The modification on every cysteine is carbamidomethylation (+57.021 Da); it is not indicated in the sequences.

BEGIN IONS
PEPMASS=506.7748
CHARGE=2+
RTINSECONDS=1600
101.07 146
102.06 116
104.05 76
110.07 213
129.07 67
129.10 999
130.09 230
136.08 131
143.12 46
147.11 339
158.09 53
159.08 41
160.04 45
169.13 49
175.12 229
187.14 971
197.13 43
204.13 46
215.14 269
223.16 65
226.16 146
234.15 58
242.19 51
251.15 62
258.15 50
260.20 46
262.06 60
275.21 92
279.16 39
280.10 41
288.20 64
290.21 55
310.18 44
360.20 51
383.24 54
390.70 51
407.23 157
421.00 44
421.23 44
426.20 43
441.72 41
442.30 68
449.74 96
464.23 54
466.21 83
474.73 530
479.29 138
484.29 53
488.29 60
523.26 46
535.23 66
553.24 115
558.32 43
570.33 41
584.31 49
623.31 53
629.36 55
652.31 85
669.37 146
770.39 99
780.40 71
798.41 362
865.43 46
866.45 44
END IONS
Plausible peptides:
1. TLEANTHVK, probability 99%
PTMs: none
Bonds covered: 5 of 8
From protein: Tropomodulin-3 (Tmod3, Q9JHJ0)
Measured neutral mass: 1011.535 Da
Stretches of unproven order: T1-L2, A4-N5, H7-V8
Peak assignments: immonium E (102.06) | immonium H (110.07) | y1-H2O (129.10) | y1-NH3 (130.09) | y1 (147.11) | a2 (187.14) | b2-H2O (197.13) | b2 (215.14) | y3 (383.24) | y7-H2O^2 (390.70) | y4 (484.29) | y6 (669.37) | y7-H2O (780.40) | y7 (798.41) | b8 (866.45)

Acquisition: organism=Mus musculus. Experimental condition: genotype: wild type; material: kidney; extract: integral membrane fraction (carbonate-extracted); time: adult. Peptides were generated by digestion with trypsin.